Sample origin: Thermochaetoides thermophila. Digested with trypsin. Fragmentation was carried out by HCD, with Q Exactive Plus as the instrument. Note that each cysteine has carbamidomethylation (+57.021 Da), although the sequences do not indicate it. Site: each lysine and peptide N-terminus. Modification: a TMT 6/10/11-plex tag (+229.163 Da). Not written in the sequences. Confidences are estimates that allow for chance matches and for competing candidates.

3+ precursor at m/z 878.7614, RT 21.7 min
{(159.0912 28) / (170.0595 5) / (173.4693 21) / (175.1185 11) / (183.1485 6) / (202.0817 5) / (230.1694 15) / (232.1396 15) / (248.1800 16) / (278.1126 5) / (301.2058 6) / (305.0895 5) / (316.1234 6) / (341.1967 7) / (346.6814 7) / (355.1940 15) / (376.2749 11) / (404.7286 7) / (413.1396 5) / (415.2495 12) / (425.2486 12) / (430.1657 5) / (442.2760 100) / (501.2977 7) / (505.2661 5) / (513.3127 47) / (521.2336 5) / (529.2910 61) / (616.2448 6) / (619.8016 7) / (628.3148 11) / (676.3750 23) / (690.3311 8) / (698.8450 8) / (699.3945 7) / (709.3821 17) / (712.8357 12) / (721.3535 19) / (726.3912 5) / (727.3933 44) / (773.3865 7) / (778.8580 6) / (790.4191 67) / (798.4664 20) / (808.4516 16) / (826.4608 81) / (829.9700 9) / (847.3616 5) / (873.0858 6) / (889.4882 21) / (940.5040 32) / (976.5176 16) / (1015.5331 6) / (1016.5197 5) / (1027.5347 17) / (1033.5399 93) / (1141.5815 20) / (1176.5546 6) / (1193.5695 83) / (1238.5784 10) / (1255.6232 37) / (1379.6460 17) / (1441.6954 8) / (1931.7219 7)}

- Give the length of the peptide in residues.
  It has 22 residues.

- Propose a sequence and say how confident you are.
  ANNPTVNSNNWCGSVNYAPIGR
Conf.: almost certain, 99%
Runners-up: n/a

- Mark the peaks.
  y1+ 175.1185; y2+ 232.1396; y4+ 442.2760; y5+ 513.3127; y6+ 676.3750; y7+ 790.4191; y8+ 889.4882; y9+ 976.5176; y10+ 1033.5399; y11+ 1193.5695; y12+ 1379.6460; y12++ 690.3311; b1+ 301.2058; b2+ 415.2495; b3+ 529.2910; b5+ 727.3933; b6+ 826.4608; b7+ 940.5040; b8+ 1027.5347; b9+ 1141.5815; b10+ 1255.6232; b11+ 1441.6954; y4-NH3+ 425.2486; y7-NH3+ 773.3865; y10-H2O+ 1015.5331; y10-NH3+ 1016.5197; b5-H2O+ 709.3821; b6-H2O+ 808.4516; a3+ 501.2977; a5+ 699.3945; a6+ 798.4664; precursor-NH3+++ 873.0858; int NS 202.0817; int NY 278.1126; int CGS 305.0895; int NSN 316.1234; int NSNN 430.1657; immonium W 159.0912; whole tag 230.1694